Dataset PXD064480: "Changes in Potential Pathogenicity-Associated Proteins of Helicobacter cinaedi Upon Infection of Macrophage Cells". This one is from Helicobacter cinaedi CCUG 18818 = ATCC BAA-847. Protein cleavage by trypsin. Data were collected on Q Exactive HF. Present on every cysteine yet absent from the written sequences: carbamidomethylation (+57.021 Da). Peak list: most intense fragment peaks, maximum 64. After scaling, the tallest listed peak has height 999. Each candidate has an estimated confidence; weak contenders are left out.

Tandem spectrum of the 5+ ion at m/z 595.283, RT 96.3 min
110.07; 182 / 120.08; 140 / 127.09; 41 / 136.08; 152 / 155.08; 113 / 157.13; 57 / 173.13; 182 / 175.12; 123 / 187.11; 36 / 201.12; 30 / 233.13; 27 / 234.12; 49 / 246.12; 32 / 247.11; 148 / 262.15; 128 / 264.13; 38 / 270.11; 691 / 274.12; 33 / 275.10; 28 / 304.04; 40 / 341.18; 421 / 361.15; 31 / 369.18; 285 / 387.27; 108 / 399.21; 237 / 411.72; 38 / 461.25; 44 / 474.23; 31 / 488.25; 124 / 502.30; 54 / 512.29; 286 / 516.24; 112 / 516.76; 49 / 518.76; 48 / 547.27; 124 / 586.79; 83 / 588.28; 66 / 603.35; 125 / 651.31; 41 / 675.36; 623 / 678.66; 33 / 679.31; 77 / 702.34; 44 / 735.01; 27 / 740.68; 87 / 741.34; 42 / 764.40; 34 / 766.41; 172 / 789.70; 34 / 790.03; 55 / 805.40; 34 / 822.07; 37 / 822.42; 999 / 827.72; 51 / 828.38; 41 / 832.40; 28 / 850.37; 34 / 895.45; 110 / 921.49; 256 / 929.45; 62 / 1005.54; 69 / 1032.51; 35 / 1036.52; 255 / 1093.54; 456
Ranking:
1. QYSINFDAHDDRYTLTHEYTDVLR (prob. 0.99)
Elemental formula: C131H190N36O44 | Theoretical neutral mass: 2971.3737 Da | Intensity explained: 21% | Bond coverage: 12 of 23 | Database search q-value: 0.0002 | Protein: Alkanesulfonate monooxygenase (HCBAA847_2293, A0AAI8QI79) | Residues: 124-147 | Taxon: Helicobacter cinaedi | Measured neutral mass: 2971.379 Da
Ions assigned:
110.07; 182 imm H / 120.08; 140 imm F / 127.09; 41 n/a / 136.08; 152 imm Y / 155.08; 113 n/a / 157.13; 57 n/a / 173.13; 182 n/a / 175.12; 123 y1 / 187.11; 36 n/a / 201.12; 30 n/a / 233.13; 27 n/a / 234.12; 49 n/a / 246.12; 32 n/a / 247.11; 148 n/a / 262.15; 128 n/a / 264.13; 38 a2 / 270.11; 691 n/a / 274.12; 33 b2-H2O / 275.10; 28 b2-NH3 / 304.04; 40 n/a / 341.18; 421 n/a / 361.15; 31 b3-H2O / 369.18; 285 n/a / 387.27; 108 y3 / 399.21; 237 n/a / 411.72; 38 n/a / 461.25; 44 n/a / 474.23; 31 b4-H2O / 488.25; 124 n/a / 502.30; 54 y4 / 512.29; 286 n/a / 516.24; 112 n/a / 516.76; 49 y8++ / 518.76; 48 n/a / 547.27; 124 n/a / 586.79; 83 n/a / 588.28; 66 b5-H2O / 603.35; 125 y5 / 651.31; 41 n/a / 675.36; 623 n/a / 678.66; 33 y16+++ / 679.31; 77 n/a / 702.34; 44 y17+++ / 735.01; 27 n/a / 740.68; 87 y18+++ / 741.34; 42 n/a / 764.40; 34 n/a / 766.41; 172 y6 / 789.70; 34 y19+++ / 790.03; 55 n/a / 805.40; 34 n/a / 822.07; 37 n/a / 822.42; 999 n/a / 827.72; 51 y20+++ / 828.38; 41 n/a / 832.40; 28 n/a / 850.37; 34 b7-H2O / 895.45; 110 y7 / 921.49; 256 n/a / 929.45; 62 n/a / 1005.54; 69 n/a / 1032.51; 35 y8 / 1036.52; 255 n/a / 1093.54; 456 n/a